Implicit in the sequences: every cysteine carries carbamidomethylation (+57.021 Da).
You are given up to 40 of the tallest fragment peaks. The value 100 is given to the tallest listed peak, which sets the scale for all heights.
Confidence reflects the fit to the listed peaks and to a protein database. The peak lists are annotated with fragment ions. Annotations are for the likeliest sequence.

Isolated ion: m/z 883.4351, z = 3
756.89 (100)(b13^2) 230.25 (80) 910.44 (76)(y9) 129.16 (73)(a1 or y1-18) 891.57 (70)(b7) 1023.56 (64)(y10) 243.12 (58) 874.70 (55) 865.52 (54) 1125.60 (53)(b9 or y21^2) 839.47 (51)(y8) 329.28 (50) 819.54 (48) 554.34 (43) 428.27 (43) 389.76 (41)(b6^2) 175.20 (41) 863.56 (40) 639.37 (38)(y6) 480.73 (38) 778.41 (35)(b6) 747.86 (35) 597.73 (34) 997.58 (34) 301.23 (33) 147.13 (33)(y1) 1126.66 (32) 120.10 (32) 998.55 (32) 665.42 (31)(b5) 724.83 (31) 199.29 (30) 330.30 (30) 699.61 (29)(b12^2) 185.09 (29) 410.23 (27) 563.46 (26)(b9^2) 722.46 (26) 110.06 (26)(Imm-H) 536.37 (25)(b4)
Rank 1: RLEHELISM(ox)SANDILAAESGQGYK
Confidence: very high
Close rivals: none
Formula: C112H182N32O40S
Error: -2.9 ppm
Source protein: Uncharacterized protein (SPN3US_0254, G5DEZ7)
Position in protein: 103-126
Taxon: Salmonella phage
Observed mass: 2647.283 Da
Order not fixed by the main ion series: R1-H4, S8-M9, S10-N12, A17-E18, S19-Y23

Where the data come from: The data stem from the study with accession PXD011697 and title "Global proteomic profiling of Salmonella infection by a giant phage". Origin (species): Salmonella phage SPN3US. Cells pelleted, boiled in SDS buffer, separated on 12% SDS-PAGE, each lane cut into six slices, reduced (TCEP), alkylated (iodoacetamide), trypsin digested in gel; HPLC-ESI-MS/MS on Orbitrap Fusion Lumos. Proteins were cut into peptides with trypsin. Note that the instrument was Orbitrap Fusion Lumos. Fragment tolerance: 0.5 m/z.